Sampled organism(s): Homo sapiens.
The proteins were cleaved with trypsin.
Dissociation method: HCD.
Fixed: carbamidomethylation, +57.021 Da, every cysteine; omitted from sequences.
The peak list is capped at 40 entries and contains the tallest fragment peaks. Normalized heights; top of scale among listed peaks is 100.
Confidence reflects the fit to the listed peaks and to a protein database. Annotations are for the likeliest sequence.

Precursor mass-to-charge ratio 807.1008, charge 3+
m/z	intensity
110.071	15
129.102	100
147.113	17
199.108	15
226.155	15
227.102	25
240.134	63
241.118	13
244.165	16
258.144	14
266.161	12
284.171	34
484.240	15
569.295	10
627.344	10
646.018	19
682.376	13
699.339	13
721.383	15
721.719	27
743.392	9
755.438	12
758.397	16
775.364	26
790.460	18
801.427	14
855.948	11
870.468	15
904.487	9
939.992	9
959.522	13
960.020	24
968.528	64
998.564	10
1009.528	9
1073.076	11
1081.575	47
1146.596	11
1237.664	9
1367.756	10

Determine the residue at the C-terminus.
K, lysine.

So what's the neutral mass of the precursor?
2418.281 Da, from (m/z − 1.00728) × 3.

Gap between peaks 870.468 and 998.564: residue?
The two peaks differ by 128.096; this matches lysine (K), residue mass 128.095.

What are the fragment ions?
147.113 → y1
284.171 → y2
627.344 → y5
755.438 → y6
870.468 → y7
998.564 → y8
1367.756 → y11
855.948 → y14^2+
968.528 → y16^2+
1081.575 → y18^2+
721.383 → y18^3+
258.144 → b2
484.240 → b4
129.102 → y1-H2O
266.161 → y2-H2O
1237.664 → y10-NH3
959.522 → y16-H2O^2+
960.020 → y16-NH3^2+
240.134 → b2-H2O
241.118 → b2-NH3
801.427 → p-NH3^3+
199.108 → internal EP-CO
226.155 → internal PK
227.102 → internal EP
569.295 → internal PKDEV
682.376 → internal PKDEVL
110.071 → Imm-H
721.719 → y18^3+ isotope

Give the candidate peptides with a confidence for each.
KEPEPKDEVLQQKDKTLEHK 99%